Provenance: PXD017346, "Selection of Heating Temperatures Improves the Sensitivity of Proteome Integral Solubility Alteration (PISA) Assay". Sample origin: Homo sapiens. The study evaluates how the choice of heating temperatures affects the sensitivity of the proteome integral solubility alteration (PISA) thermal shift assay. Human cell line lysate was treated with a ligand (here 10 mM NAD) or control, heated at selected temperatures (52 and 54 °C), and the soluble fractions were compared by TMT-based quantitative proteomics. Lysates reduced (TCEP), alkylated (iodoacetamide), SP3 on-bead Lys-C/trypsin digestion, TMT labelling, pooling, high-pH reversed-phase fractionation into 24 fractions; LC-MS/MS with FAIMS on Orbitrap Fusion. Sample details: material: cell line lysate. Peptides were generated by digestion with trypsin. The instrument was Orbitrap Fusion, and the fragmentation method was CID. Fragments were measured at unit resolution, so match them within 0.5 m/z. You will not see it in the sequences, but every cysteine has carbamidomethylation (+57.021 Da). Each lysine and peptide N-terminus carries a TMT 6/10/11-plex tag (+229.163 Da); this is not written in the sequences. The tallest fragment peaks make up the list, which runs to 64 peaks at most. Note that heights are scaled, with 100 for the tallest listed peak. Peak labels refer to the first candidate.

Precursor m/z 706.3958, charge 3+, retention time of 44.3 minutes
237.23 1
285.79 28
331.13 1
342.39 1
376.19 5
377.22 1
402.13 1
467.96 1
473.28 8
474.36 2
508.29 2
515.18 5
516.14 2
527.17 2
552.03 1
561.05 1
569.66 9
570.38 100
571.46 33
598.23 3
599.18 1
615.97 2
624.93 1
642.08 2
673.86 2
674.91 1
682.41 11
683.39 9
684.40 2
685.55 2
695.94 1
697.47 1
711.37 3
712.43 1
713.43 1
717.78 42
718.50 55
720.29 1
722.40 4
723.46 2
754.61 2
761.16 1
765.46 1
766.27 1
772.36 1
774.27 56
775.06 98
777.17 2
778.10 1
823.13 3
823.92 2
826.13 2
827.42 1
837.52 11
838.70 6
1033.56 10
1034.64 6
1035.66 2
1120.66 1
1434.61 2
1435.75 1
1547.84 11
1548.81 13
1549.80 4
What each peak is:
y3(2+) 285.79
y1 376.19
y2 473.28
y2+i 474.36
b2 508.29
y3 570.38
y3+i 571.46
b10(2+) 682.41
b11(2+) 717.78
b4 722.40
b4+i 723.46
b12(2+) 774.27
b13(2+) 823.13
b5 837.52
b5+i 838.70
b7 1033.56
b7+i 1034.64
b12 1547.84
b12+i 1548.81
Interpretation: FMTLDPVSQDALPPK, 99%
Modifications: only the fixed ones; Elemental formula: C91[13C]8H159N19[15N]2O27S; Calculated mass: 2116.1644 Da; Precursor mass error: +0.5 ppm; Bonds covered: 9 of 14; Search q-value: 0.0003; Protein: Mediator of RNA polymerase II transcription subunit 17 (MED17, Q9NVC6); Protein positions: 124-138; Observed mass: 2116.166 Da; Residues the ladder does not order: F1-M2, T3-L4, P6-V7, S8-D10